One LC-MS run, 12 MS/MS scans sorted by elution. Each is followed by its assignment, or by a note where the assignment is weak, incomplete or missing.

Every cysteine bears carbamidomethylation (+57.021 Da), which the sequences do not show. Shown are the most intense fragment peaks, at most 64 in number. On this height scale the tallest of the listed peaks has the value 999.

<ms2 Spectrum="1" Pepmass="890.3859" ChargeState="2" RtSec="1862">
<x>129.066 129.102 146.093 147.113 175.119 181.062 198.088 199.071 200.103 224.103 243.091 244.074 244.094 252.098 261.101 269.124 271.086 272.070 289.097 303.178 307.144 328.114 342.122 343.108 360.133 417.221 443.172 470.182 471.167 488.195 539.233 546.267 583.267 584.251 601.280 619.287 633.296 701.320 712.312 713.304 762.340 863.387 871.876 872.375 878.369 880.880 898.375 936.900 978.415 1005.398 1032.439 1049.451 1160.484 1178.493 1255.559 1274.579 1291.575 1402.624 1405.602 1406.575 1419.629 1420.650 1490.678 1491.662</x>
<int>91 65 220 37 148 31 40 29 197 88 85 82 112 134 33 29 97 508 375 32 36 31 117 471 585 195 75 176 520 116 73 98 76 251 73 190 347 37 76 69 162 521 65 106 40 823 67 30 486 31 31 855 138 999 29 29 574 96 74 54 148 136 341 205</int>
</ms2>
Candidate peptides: {"QCAQLEADTESENQR with an M+1 precursor": "confident"}
Modified residues: only the fixed ones
Calculated mass: 1777.7537 Da
Cleavages seen: 13 of 14
Neutral mass: 1778.757 Da (M+1 peak)
Ions assigned:
y1	175.119
y2	303.178
y3	417.221
y4	546.267
y5	633.296
y6	762.340
y7	863.387
y8	978.415
y9	1049.451
y10	1178.493
y11	1291.575
y12	1419.629
y13	1490.678
b2	289.097
b3	360.133
b4	488.195
b5	601.280
y10-H2O	1160.484
y12-NH3	1402.624
y12-H2O(2+)	701.320
b2-H2O	271.086
b2-NH3	272.070
b3-H2O	342.122
b3-NH3	343.108
b4-H2O	470.182
b4-NH3	471.167
b5-H2O	583.267
b5-NH3	584.251
b6-H2O	712.312
b8-H2O	898.375
a2	261.101
prec-H2O(2+)	880.880
int. AQ	200.103
int. EN	244.094

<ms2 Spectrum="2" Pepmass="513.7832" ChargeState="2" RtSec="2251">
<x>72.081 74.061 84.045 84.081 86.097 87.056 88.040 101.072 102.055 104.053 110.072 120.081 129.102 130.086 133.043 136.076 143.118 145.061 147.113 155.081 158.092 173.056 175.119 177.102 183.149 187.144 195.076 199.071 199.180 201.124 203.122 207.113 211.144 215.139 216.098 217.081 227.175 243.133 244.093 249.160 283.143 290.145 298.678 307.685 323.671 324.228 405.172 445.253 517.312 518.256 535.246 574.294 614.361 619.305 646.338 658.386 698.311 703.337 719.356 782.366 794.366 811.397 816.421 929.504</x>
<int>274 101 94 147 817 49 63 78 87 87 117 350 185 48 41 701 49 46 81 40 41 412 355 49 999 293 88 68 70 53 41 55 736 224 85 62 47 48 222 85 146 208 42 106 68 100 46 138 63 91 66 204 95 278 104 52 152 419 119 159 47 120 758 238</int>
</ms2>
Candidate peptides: {"PLLEEAQAR": "confident"}
Modified residues: none
Calculated mass: 1025.5506 Da
Cleavages seen: 6 of 8
Neutral mass: 1025.552 Da
Ions assigned:
y1	175.119
y4	445.253
y5	574.294
y6	703.337
y7	816.421
y8	929.504
b2	211.144
b3	324.228
y1-NH3	158.092
a2	183.149
int. LL-CO	199.180
int. LE-CO	215.139
int. LL	227.175
int. LE	243.133
Imm-E-H2O	84.045
Imm-L/I	86.097
Imm-Q	101.072
Imm-E	102.055

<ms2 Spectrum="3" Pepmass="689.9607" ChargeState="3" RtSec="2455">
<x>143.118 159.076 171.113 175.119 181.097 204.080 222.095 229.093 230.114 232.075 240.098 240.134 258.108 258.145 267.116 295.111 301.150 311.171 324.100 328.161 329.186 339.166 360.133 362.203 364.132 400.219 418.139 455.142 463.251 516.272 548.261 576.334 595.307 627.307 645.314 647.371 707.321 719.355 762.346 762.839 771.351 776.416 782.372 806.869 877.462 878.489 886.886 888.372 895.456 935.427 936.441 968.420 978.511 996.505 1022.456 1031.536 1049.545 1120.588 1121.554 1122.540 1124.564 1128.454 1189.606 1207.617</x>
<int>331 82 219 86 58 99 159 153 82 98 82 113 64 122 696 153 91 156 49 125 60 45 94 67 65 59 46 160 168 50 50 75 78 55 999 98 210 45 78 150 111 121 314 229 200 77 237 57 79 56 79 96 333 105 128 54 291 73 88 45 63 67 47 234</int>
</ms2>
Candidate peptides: {"MYCAQCEQTLHPGGCVR with an M+1 precursor": "confident"}
Modified residues: only the fixed ones
Calculated mass: 2065.8591 Da
Cleavages seen: 13 of 16
Neutral mass: 2066.860 Da (M+1 peak)
Ions assigned:
y1	175.119
y5	548.261
y6	645.314
y7	782.372
y8	895.456
y9	996.505
y10	1124.564
y11(2+)	627.307
y12(2+)	707.321
y13(2+)	771.351
y14(2+)	806.869
y15(2+)	886.886
y16(2+)	968.420
b2	295.111
b3	455.142
y13-H2O(2+)	762.346
y13-NH3(2+)	762.839
a2	267.116
int. CA-CO	204.080
int. QT	230.114
int. CA	232.075
int. EQ-H2O	240.098
int. EQ	258.108
int. YC	324.100
int. CAQ	360.133
int. QCE	418.139

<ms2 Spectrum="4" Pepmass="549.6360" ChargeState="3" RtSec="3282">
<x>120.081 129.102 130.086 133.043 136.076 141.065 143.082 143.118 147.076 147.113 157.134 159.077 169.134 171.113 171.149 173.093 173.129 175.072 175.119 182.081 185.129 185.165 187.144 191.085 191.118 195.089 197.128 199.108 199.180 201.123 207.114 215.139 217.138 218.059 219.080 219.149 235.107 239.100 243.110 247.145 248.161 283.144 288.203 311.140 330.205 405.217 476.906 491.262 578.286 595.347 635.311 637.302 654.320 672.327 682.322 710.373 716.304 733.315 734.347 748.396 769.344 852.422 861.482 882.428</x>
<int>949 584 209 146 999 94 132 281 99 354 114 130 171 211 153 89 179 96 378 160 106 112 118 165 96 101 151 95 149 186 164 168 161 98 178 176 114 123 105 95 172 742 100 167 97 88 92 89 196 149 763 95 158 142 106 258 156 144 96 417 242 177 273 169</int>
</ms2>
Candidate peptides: {"VATSAGNAILLGSSQTR with an M+1 precursor": "confident"}
Modified residues: none
Calculated mass: 1644.8795 Da
Cleavages seen: 8 of 16
Neutral mass: 1645.886 Da (M+1 peak)
Ions assigned:
y1	175.119
y4	491.262
y5	578.286
y6	635.311
y7	748.396
y8	861.482
b2	171.113
b8	672.327
b8-H2O	654.320
a2	143.118
int. AGN	243.110

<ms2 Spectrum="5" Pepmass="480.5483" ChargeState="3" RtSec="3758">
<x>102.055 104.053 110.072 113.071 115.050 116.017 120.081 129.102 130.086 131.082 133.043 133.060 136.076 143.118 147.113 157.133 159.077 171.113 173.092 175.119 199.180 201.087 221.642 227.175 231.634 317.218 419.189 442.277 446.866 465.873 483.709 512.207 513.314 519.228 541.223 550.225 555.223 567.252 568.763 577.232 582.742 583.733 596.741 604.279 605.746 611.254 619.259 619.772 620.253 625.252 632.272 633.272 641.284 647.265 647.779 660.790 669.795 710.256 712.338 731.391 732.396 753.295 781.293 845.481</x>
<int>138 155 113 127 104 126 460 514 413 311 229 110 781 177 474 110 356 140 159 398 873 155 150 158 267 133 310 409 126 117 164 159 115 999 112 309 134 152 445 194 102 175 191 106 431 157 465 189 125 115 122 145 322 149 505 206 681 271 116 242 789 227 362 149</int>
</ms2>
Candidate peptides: {"TGGVIPCGWTPEK + a calcium ion in place of two protons (+37.947 Da) (site open)": "possible"}
Neutral mass: 1438.623 Da
Ions assigned:
y1	147.113
y4	512.207
y11(2+)	641.284
y12(2+)	669.795
y12(3+)	446.866
b2	159.077
y1-H2O	129.102
y1-NH3	130.086
y12-H2O(2+)	660.790
a2	131.082
Imm-C(cam)	133.043

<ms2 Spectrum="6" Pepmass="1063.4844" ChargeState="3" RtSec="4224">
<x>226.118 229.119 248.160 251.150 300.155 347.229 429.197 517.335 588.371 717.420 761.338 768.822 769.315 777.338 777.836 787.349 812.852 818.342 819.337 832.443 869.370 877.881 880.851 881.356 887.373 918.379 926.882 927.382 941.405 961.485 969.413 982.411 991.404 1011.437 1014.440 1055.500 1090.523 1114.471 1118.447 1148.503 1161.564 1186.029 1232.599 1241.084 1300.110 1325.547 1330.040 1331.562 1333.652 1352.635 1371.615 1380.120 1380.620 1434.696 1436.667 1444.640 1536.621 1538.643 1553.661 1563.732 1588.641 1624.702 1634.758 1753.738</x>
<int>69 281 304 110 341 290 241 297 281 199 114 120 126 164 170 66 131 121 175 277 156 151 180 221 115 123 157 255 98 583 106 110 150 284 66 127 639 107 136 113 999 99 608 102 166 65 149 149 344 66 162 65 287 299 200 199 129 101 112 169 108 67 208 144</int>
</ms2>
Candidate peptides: {"AEVECTQDNALHNAAETTAAEEDEAGLVTK with an M+1 precursor": "confident"}
Modified residues: only the fixed ones
Calculated mass: 3186.4259 Da
Cleavages seen: 19 of 29
Neutral mass: 3187.431 Da (M+1 peak)
Ions assigned:
y2	248.160
y3	347.229
y5	517.335
y6	588.371
y7	717.420
y8	832.443
y9	961.485
y10	1090.523
y11	1161.564
y12	1232.599
y13	1333.652
y14	1434.696
y15	1563.732
y16	1634.758
y25(2+)	1300.110
y26(2+)	1380.120
y27(2+)	1444.640
b3	300.155
b4	429.197
b7	818.342
b10	1118.447
b14	1553.661
b14(2+)	777.338
b15	1624.702
b15(2+)	812.852
b16	1753.738
y24-NH3(2+)	1241.084
y26-NH3(2+)	1371.615
b14-NH3	1536.621
b14-NH3(2+)	768.822
b18-H2O(2+)	969.413
int. EV	229.119
int. LH	251.150
b14(2+) isotope	777.836
y26(2+) isotope	1380.620

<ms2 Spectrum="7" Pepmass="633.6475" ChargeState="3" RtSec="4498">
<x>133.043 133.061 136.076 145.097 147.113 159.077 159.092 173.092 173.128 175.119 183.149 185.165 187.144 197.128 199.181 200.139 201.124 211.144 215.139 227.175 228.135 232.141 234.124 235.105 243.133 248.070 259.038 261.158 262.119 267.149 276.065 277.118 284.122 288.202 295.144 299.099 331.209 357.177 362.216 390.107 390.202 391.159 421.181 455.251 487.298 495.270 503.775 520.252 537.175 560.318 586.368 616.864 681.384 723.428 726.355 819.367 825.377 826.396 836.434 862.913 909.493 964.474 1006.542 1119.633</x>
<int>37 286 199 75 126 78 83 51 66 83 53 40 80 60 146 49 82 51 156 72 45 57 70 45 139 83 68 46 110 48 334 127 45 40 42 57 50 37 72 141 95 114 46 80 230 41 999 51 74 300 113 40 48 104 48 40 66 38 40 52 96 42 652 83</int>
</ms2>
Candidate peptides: {"DCNFEILPGEHVGVVGR with an M+1 precursor": "confident"}
Modified residues: only the fixed ones
Calculated mass: 1896.9152 Da
Cleavages seen: 13 of 16
Neutral mass: 1897.921 Da (M+1 peak)
Ions assigned:
y1	175.119
y2	232.141
y3	331.209
y5	487.298
y6	586.368
y7	723.428
y7(2+)	362.216
y9	909.493
y9(2+)	455.251
y10	1006.542
y10(2+)	503.775
y11	1119.633
y11(2+)	560.318
y12(2+)	616.864
y13(2+)	681.384
b2	276.065
b3	390.107
b4	537.175
b15-NH3(2+)	825.377
a2	248.070
int. LP-CO	183.149
int. IL-CO	199.181
int. LP	211.144
int. EI-CO	215.139
int. IL	227.175
int. NF-CO	234.124
int. EI	243.133
int. NF	262.119
int. FE	277.118
int. PGE	284.122
int. FEI	390.202
int. NFE	391.159
int. PGEH	421.181
int. PGEHV	520.252
Imm-C(cam)	133.043

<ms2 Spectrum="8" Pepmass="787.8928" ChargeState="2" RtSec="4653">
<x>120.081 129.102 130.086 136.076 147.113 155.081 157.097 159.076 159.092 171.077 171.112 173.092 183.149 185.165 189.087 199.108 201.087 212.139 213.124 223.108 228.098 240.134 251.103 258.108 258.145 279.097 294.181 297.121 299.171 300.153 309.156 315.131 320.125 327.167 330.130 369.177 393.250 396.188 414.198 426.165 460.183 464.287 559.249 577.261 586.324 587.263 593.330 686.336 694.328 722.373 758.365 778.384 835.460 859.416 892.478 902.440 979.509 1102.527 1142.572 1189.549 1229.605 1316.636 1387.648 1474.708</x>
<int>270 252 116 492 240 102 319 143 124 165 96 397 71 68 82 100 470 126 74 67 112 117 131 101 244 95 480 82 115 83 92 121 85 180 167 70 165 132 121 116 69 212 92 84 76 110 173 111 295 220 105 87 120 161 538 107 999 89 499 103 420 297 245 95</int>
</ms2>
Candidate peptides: {"VGTSSYSGLEEAVFK with an M+1 precursor": "confident"}
Modified residues: none
Calculated mass: 1572.7672 Da
Cleavages seen: 14 of 14
Neutral mass: 1573.771 Da (M+1 peak)
Ions assigned:
y1	147.113
y2	294.181
y3	393.250
y4	464.287
y5	593.330
y6	722.373
y7	835.460
y8	892.478
y9	979.509
y10	1142.572
y11	1229.605
y12	1316.636
y14	1474.708
b2	157.097
b3	258.145
y1-NH3	130.086
b3-H2O	240.134
b4-H2O	327.167
b5-H2O	414.198
b6-H2O	577.261
a2	129.102
prec-H2O(2+)	778.384
int. GT	159.076
int. TS-H2O	171.077
int. GL	171.112
int. EA-CO	173.092
int. TS	189.087
int. EA	201.087
int. SY-CO	223.108
int. SY	251.103
int. GLE	300.153
int. EEA	330.130
Imm-F	120.081
Imm-Y	136.076

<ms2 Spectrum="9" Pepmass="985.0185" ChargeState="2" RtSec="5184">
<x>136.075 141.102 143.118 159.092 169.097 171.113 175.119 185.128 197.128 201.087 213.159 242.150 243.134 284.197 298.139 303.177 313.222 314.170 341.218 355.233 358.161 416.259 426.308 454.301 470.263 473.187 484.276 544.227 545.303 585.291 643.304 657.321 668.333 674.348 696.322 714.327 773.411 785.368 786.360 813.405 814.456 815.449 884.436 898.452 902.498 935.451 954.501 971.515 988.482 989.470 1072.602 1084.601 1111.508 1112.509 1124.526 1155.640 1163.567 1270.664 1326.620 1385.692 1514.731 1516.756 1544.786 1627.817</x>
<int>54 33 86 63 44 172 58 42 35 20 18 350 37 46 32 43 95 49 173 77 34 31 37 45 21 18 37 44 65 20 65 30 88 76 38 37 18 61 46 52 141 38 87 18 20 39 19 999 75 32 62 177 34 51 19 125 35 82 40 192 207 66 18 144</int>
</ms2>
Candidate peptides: {"AVAVLEDDALPTVEEIQR with an M+1 precursor": "confident"}
Modified residues: none
Calculated mass: 1967.0211 Da
Cleavages seen: 15 of 17
Neutral mass: 1968.022 Da (M+1 peak)
Ions assigned:
y1	175.119
y2	303.177
y3	416.259
y4	545.303
y5	674.348
y6	773.411
y8	971.515
y9	1084.601
y10	1155.640
y11	1270.664
y12	1385.692
y13	1514.731
y14	1627.817
b2	171.113
b3	242.150
b4	341.218
b5	454.301
b8	813.405
b9	884.436
y5-NH3	657.321
a2	143.118
a4	313.222
a5	426.308
int. AL	185.128
int. VL	213.159
int. LE	243.134
int. AVL	284.197
int. LED	358.161
int. LEDD	473.187

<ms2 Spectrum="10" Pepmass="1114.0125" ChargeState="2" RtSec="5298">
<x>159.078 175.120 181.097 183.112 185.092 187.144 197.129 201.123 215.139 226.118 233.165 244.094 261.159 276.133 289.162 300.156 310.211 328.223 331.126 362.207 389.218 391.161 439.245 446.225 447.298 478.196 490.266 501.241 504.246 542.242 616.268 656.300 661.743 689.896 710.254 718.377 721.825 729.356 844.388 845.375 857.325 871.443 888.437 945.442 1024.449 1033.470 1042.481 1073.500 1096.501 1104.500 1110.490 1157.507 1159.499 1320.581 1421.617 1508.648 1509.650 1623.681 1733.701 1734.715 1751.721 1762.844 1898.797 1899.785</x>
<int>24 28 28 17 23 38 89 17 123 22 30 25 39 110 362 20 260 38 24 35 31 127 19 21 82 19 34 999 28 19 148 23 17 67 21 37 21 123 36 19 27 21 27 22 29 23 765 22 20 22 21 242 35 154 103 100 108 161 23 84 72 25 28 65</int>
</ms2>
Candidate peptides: {"ITIFQDSTYDPTDLDPDNR with an M+1 precursor": "confident"}
Modified residues: none
Calculated mass: 2225.0124 Da
Cleavages seen: 14 of 18
Neutral mass: 2226.010 Da (M+1 peak)
Ions assigned:
y1	175.120
y2	289.162
y4	501.241
y5	616.268
y6	729.356
y9	1042.481
y10	1157.507
y11	1320.581
y12	1421.617
y13	1508.648
y14	1623.681
y15	1751.721
y16	1898.797
b2	215.139
b3	328.223
b6	718.377
y15-NH3	1734.715
b2-H2O	197.129
b3-H2O	310.211
a2	187.144
prec-H2O(2+)	1104.500
int. IF-CO	233.165
int. QD	244.094
int. IF	261.159
int. FQ	276.133
int. QDS	331.126
int. TIF	362.207
int. IFQ	389.218
int. FQD	391.161
int. FQDS	478.196
int. TIFQ	490.266
int. IFQD	504.246
int. PTDLD	542.242
y13 isotope	1509.650
y16 isotope	1899.785

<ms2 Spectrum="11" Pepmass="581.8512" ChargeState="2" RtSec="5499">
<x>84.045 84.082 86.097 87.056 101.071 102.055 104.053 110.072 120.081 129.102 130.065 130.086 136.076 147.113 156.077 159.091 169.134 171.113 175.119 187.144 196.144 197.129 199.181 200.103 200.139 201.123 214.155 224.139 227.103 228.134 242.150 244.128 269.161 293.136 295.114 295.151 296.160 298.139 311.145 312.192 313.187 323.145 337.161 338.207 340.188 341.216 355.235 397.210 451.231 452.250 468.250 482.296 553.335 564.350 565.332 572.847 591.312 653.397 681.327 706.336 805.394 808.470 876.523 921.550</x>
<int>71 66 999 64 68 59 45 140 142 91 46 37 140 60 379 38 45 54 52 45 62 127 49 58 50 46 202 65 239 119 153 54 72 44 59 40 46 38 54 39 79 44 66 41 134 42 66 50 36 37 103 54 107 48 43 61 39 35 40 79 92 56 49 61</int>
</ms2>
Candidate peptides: {"QLLNILQAIH": "confident"}
Modified residues: none
Calculated mass: 1161.6870 Da
Cleavages seen: 4 of 9
Neutral mass: 1161.688 Da
Ions assigned:
y1	156.077
y2	269.161
y7	808.470
y8	921.550
b2	242.150
b3	355.235
y4-NH3	451.231
b2-H2O	224.139
b3-NH3	338.207
b4-NH3	452.250
b5-H2O	564.350
b5-NH3	565.332
b8-H2O	876.523
a1	101.071
a2	214.155
prec-H2O(2+)	572.847
int. QA	200.103
int. LN-CO	200.139
int. LN	228.134
int. LQA	313.187
int. LLN	341.216
Imm-Q-NH3	84.045
Imm-L/I	86.097
Imm-N	87.056
Imm-H	110.072

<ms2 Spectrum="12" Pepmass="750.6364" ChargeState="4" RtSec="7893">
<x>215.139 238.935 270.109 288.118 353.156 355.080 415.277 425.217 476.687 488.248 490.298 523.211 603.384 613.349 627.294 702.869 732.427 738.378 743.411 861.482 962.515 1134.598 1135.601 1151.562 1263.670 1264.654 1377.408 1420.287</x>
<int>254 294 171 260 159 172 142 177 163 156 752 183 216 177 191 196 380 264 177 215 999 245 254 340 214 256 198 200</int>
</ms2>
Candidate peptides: {"DATLLVQHSADVATAEIETATEEITTLR with an M+1 precursor": "probable"}
Modified residues: none
Calculated mass: 2997.5142 Da
Cleavages seen: 9 of 27
Neutral mass: 2998.516 Da (M+1 peak)
Ions assigned:
y4	490.298
y5	603.384
y6	732.427
y7	861.482
y8	962.515
y10	1134.598
b3	288.118
b6	613.349
b11	1151.562
b3-H2O	270.109
b14-H2O(2+)	702.869
b15-H2O(2+)	738.378
int. TL	215.139
int. QHS	353.156
y10 isotope	1135.601

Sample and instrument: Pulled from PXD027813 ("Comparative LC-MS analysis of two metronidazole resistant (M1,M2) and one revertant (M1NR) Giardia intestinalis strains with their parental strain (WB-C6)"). The origin of the sample is Giardia lamblia ATCC 50803. Proteomic comparison of two UV-mutagenesis-derived, in vitro selected metronidazole-resistant Giardia intestinalis lines (M1, M2) and a spontaneous sensitive revertant (M1NR) with their parental line WB-C6, to find changes underlying metronidazole resistance. Four replicates per line were grown without metronidazole; M1 was also grown with 20 µM metronidazole. Sample conditions: material: trophozoite cells; medium: TYI-S-33; strain: WB-C6; genotype: parental, metronidazole sensitive. Digestion of the proteins employed trypsin. Acquisition details: instrument Q Exactive Plus, fragmentation HCD.